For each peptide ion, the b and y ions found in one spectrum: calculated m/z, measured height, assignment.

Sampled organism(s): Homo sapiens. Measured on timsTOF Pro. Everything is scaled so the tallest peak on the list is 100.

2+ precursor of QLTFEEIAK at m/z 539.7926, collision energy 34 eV
	331.234 | 34 [y3]
	460.277 | 26 [y4]
	490.266 | 38 [b4]
	589.319 | 37 [y5]
	736.388 | 32 [y6]
	837.435 | 100 [y7]
	932.472 | 49 [b8]
	950.519 | 30 [y8]

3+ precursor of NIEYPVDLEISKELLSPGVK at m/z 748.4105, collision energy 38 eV
	357.177 | 60 [b3]
	400.255 | 100 [y4]
	487.287 | 68 [y5]
	520.240 | 41 [b4]
	600.372 | 57 [y6]
	650.380 | 86 [y12^2]
	713.456 | 74 [y7]
	716.361 | 40 [b6]
	764.435 | 54 [y14^2]
	842.498 | 49 [y8]
	862.496 | 63 [y16^2]
	944.027 | 62 [y17^2]
	970.593 | 29 [y9]
	971.014 | 68 [b17^2]
	999.525 | 26 [b18^2]
	1008.549 | 59 [y18^2]
	1057.625 | 35 [y10]
	1170.709 | 14 [y11]
	1299.752 | 30 [y12]

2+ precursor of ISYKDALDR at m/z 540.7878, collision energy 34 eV
	403.230 | 38 [y3]
	474.267 | 97 [y4]
	589.294 | 100 [y5]
	717.389 | 77 [y6]
	880.452 | 8 [y7]
	967.484 | 24 [y8]

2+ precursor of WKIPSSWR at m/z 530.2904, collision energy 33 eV
	315.182 | 71 [b2]
	428.266 | 70 [b3]
	535.262 | 100 [y4]
	632.315 | 57 [y5]
	745.399 | 11 [y6]
	873.494 | 49 [y7]

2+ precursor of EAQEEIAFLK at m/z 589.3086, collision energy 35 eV
	260.197 | 5 [y2]
	407.265 | 100 [y3]
	478.302 | 23 [y4]
	591.386 | 52 [y5]
	720.429 | 26 [y6]
	849.472 | 38 [y7]
	977.530 | 6 [y8]

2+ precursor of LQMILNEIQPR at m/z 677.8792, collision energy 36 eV
	242.150 | 87 [b2]
	272.172 | 86 [y2]
	373.190 | 81 [b3]
	486.274 | 86 [b4]
	513.314 | 98 [y4]
	642.357 | 94 [y5]
	756.400 | 35 [y6]
	842.444 | 100 [b7]
	869.484 | 49 [y7]
	982.568 | 91 [y8]
	1113.609 | 39 [y9]
	1241.667 | 61 [y10]

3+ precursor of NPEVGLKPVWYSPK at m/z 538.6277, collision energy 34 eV
	331.198 | 75 [y3]
	341.146 | 61 [b3]
	494.261 | 9 [y4]
	587.835 | 100 [y10^2]
	610.320 | 12 [b6]
	680.340 | 93 [y5]
	750.417 | 30 [y13^2]
	779.409 | 65 [y6]
	876.461 | 57 [y7]
	1004.556 | 37 [y8]
	1174.662 | 54 [y10]

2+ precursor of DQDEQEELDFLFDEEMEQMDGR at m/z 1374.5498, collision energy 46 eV
	478.208 | 100 [y4]
	488.162 | 71 [b4]
	735.309 | 38 [y6]
	745.263 | 59 [b6]
	866.349 | 68 [y7]
	874.306 | 94 [b7]
	987.390 | 97 [b8]
	1239.462 | 62 [y10]
	1249.485 | 100 [b10]
	1386.530 | 75 [y11]
	1499.614 | 48 [y12]

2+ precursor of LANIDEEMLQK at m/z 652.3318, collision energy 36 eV
	275.171 | 47 [y2]
	299.171 | 46 [b3]
	388.255 | 30 [y3]
	519.296 | 100 [y4]
	648.339 | 29 [y5]
	777.381 | 70 [y6]
	785.368 | 7 [b7]
	892.408 | 48 [y7]
	916.408 | 42 [b8]
	1005.492 | 15 [y8]
	1119.535 | 13 [y9]
	1190.572 | 15 [y10]

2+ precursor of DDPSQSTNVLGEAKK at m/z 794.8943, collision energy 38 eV
	231.061 | 100 [b2]
	346.245 | 59 [y3]
	475.287 | 97 [y4]
	532.309 | 84 [y5]
	645.393 | 61 [y6]
	744.461 | 58 [y7]
	845.327 | 39 [b8]
	858.504 | 60 [y8]
	944.396 | 99 [b9]
	1046.584 | 48 [y10]
	1358.727 | 48 [y13]

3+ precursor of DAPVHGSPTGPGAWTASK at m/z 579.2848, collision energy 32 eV
	234.145 | 53 [y2]
	305.182 | 41 [y3]
	406.230 | 41 [y4]
	409.214 | 58 [y8^2]
	437.725 | 79 [y9^2]
	460.217 | 48 [b10^2]
	520.251 | 20 [b5]
	577.273 | 45 [b6]
	592.309 | 30 [y5]
	663.346 | 31 [y6]
	664.305 | 34 [b7]
	720.367 | 55 [y7]
	761.358 | 43 [b8]
	817.420 | 100 [y8]
	862.405 | 59 [b9]
	874.442 | 58 [y9]
	919.427 | 80 [b10]
	975.489 | 16 [y10]

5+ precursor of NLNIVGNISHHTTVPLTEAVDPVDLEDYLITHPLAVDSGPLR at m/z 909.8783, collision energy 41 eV
	385.256 | 26 [y3]
	455.261 | 86 [b4]
	529.309 | 68 [y5]
	688.388 | 58 [y13^2]
	701.365 | 79 [b13^2]
	725.394 | 33 [b7]
	743.405 | 36 [y7]
	744.930 | 78 [y14^2]
	750.900 | 61 [b14^2]
	855.968 | 33 [b16^2]
	927.526 | 50 [y9]
	1005.039 | 53 [y18^2]
	1006.532 | 60 [b19^2]
	1024.579 | 81 [y10]
	1062.552 | 41 [y19^2]
	1113.579 | 100 [b21^2]
	1160.613 | 92 [y21^2]
	1161.637 | 41 [y11]
	1162.106 | 65 [b22^2]
	1199.628 | 56 [b11]
	1218.126 | 53 [y22^2]
	1262.685 | 19 [y12]
	1267.661 | 82 [y23^2]